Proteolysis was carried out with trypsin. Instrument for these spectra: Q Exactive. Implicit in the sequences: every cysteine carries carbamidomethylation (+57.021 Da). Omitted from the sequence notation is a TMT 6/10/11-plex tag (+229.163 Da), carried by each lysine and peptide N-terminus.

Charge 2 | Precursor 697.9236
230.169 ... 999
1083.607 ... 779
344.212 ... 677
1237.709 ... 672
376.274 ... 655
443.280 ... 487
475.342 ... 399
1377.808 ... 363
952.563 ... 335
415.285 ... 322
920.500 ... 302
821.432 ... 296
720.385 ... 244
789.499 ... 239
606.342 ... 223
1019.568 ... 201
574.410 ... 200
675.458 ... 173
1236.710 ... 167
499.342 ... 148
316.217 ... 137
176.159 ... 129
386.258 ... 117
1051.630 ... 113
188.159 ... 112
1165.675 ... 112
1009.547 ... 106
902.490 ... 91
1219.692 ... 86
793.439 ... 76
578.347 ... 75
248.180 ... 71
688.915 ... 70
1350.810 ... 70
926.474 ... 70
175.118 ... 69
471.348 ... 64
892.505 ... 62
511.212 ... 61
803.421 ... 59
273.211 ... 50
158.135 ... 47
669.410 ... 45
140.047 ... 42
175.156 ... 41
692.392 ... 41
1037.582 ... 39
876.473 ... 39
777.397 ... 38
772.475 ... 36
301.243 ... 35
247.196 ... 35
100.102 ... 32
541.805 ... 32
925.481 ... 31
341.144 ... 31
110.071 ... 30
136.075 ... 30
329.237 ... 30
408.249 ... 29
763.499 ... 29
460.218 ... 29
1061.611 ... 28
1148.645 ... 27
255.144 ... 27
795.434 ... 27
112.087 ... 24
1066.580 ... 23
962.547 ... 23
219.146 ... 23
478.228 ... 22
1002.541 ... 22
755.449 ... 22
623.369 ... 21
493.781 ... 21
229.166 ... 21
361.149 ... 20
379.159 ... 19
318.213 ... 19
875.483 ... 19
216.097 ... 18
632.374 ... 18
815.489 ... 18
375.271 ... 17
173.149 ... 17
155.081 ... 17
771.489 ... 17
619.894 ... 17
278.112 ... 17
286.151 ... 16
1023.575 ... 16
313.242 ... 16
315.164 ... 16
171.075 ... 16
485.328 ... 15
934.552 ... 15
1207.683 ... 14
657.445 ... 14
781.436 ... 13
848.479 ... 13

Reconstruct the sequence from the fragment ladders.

Precursor record: m/z 697.9236 | charge 2+ | neutral mass 1393.833 Da.

y ions read from the C-terminal end; the starting point is water plus a proton (19.018):
y1 376.274: +357.256 = K(+229.16)
y2 475.342: +99.068 = V
y3 574.410: +99.068 = V
y4 675.458: +101.048 = T
y5 789.499: +114.041 = N
y6 952.563: +163.064 = Y
y7 1051.630: +99.067 = V
Subtract the last y ion from the whole peptide (MH+): 343.21 = N with the terminal +229.16

b ions read from the N-terminal end; the starting point is a proton (1.007):
b1 344.212: +343.205 = N with the terminal +229.16
b2 443.280: +99.068 = V
b3 606.342: +163.062 = Y
b4 720.385: +114.043 = N
b5 821.432: +101.047 = T
b6 920.500: +99.068 = V
b7 1019.568: +99.068 = V
Beyond the last b ion, up to the whole peptide (MH+, less water): 357.26 = K(+229.16)

The peptide in the match is NVYNTVVK, at 1393.833 Da by calculation.

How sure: firm, 99%
Marked peaks: intact tag at 230.169, b1 at 344.212, y1 at 376.274, b2 at 443.280, y2 at 475.342, y6 at 952.563, a2 at 415.285, b6 at 920.500, b5 at 821.432, b4 at 720.385, y5 at 789.499, b3 at 606.342, b7 at 1019.568, y3 at 574.410, y4 at 675.458, a1 at 316.217, y7 at 1051.630, b6-H2O at 902.490, a5 at 793.439, a3 at 578.347, precursor-H2O++ at 688.915, a6 at 892.505, b5-H2O at 803.421, a4 at 692.392, y5-NH3 at 772.475, immonium Y at 136.075, int VYNT at 478.228, b7-NH3 at 1002.541, int YNT-H2O at 361.149, int YNT at 379.159, int NT at 216.097, y5-H2O at 771.489, int YN at 278.112, int NTV at 315.164, y6-H2O at 934.552, y4-H2O at 657.445